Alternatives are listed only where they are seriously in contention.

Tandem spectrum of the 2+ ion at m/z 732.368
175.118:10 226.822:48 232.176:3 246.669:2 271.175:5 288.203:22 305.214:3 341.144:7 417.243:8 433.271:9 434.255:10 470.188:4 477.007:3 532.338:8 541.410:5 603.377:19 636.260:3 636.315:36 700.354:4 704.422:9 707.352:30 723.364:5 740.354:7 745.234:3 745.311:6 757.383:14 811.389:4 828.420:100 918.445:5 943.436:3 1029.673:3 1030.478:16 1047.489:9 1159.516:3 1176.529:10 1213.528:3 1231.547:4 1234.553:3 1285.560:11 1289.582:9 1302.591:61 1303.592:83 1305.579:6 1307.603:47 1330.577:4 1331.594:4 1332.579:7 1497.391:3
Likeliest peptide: (+304.21)-ESDAPNEELR
Estimated confidence: high
Mods: a TMTpro tag on the N-terminus
Peak labels: y1 = 175.118, y2-NH3 = 271.175, y2 = 288.203, tag ion = 305.214, int. PNE = 341.144, y3 = 417.243, b1 = 434.255, int. PNEE = 470.188, b3 = 636.315, b4 = 707.352, prec-H2O 2+ = 723.364, y6-NH3 = 740.354, y6 = 757.383, y7-NH3 = 811.389, y7 = 828.420, b6 = 918.445, y8 = 943.436, y9 = 1030.478, b7 = 1047.489, b8-NH3 = 1159.516, b8 = 1176.529

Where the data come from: Cleavage enzyme: trypsin. Instrument = Orbitrap Fusion Lumos.